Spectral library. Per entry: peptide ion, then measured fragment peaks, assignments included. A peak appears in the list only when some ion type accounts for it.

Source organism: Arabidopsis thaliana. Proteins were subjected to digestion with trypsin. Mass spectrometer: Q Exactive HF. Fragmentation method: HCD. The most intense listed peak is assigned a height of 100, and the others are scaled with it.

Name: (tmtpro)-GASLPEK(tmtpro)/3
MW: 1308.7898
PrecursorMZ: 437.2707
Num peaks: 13
102.055 4 immonium E
305.214 67 tag ion
339.212 13 y3++
362.236 9 b1
405.279 15 a2
433.273 100 b2
451.320 99 y1
562.352 7 y2-H2O
580.363 44 y2
605.395 8 a4
615.378 4 b4-H2O
633.389 7 b4
677.415 45 y3
Estimated confidence: 98%

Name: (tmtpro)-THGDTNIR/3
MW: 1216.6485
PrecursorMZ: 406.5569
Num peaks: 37
110.072 100 immonium H
112.087 5 immonium R-NH3
157.109 1 y1-H2O
158.093 8 y1-NH3
167.093 3 int. HG-CO
173.056 1 int. GD
175.119 27 y1
195.088 3 int. HG
198.088 2 int. TN-H2O
200.139 2 int. NI-CO
216.098 4 int. TN
217.082 1 int. DT
228.135 1 int. NI
263.160 1 b2-H2O++
271.177 4 y2-NH3
272.163 6 b2++
288.203 3 y2
300.674 2 b3++
305.214 32 tag ion
310.115 2 int. HGD
358.188 5 b4++
378.267 10 a1
385.218 3 y3-NH3
388.146 2 int. GDTN
399.707 2 b5-H2O++
402.245 3 y3
408.713 2 b5++
465.732 2 b6++
485.285 1 y4-H2O
486.268 1 y4-NH3
503.294 23 y4
601.293 1 y5-NH3
618.320 7 y5
657.330 4 y6-H2O
658.312 2 y6-NH3
675.342 32 y6
812.401 6 y7
Estimated confidence: 99%

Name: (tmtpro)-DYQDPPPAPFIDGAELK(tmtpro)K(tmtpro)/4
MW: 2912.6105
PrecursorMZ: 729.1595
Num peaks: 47
101.071 6 immonium Q
102.055 2 immonium E
120.081 15 immonium F
136.076 14 immonium Y
141.102 5 int. PA-CO
167.118 6 int. PP-CO
169.097 6 int. PA
185.092 5 int. DP-CO
195.113 11 int. PP
213.087 4 int. DP
217.133 19 int. PF-CO
244.093 4 int. QD
245.128 20 int. PF
266.150 15 int. PPA
305.214 11 tag ion
358.212 3 int. PFI
363.202 13 int. PPPA
413.219 3 int. PAPF
420.241 30 b1
442.314 4 y2++
451.319 33 y1
473.239 6 int. PFID
498.856 4 y3++
555.305 4 a2
563.378 4 y4++
576.017 2 y10+++
583.304 17 b2
598.896 3 y5++
627.406 21 y6++
664.398 11 y13+++
683.367 3 a3
684.920 15 y7++
711.361 14 b3
741.462 9 y8++
808.378 5 b4-H2O
809.370 3 b4-NH3
814.996 4 y9++
826.388 100 b4
863.522 18 y10++
883.620 3 y2
899.040 3 y11++
923.441 7 b5
947.567 6 y12++
996.091 4 y13++
996.711 2 y3
1253.806 4 y6
1368.833 3 y7
Estimated confidence: 99%

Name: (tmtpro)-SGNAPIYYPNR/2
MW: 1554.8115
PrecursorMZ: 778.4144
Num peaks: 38
112.087 13 immonium R-NH3
136.076 64 immonium Y
158.092 10 y1-NH3
175.119 64 y1
272.135 24 y2-NH3
289.162 5 y2
305.214 29 tag ion
364.252 11 a1
369.188 82 y3-NH3
374.208 24 int. PIY
386.215 63 y3
392.246 34 b1
449.268 11 b2
532.252 23 y4-NH3
535.317 9 a3
537.272 9 int. PIYY
549.279 33 y4
563.311 48 b3
606.352 23 a4
634.347 100 b4
712.341 23 y5
731.402 10 b5
769.407 6 parent-H2O++
769.899 13 parent-NH3++
770.400 14 parent-NH3++ 13C
816.490 16 a6
825.429 6 y6
844.485 56 b6
905.453 10 y7-NH3
922.477 53 y7
979.555 11 a7
993.516 24 y8
1007.547 31 b7
1090.531 8 y9-NH3
1107.557 9 y9
1142.617 5 a8
1164.580 23 y10
1170.610 11 b8
Estimated confidence: 99%

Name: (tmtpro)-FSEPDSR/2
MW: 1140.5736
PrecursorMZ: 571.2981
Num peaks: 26
102.055 2 immonium E
112.087 5 immonium R-NH3
120.081 2 immonium F
157.109 1 y1-H2O
158.093 8 y1-NH3
175.119 18 y1
185.092 2 int. PD-CO
213.087 4 int. PD
244.141 3 y2-H2O
245.125 8 y2-NH3
262.151 100 y2
300.118 2 int. PDS
305.214 6 tag ion
360.151 2 y3-NH3
424.288 3 a1
452.283 7 b1
457.204 8 y4-NH3
474.231 14 y4
521.305 1 b2-H2O
539.316 5 b2
603.272 1 y5
640.362 4 a3
650.346 2 b3-H2O
668.357 10 b3
690.306 2 y6
880.437 7 b5
Estimated confidence: 90%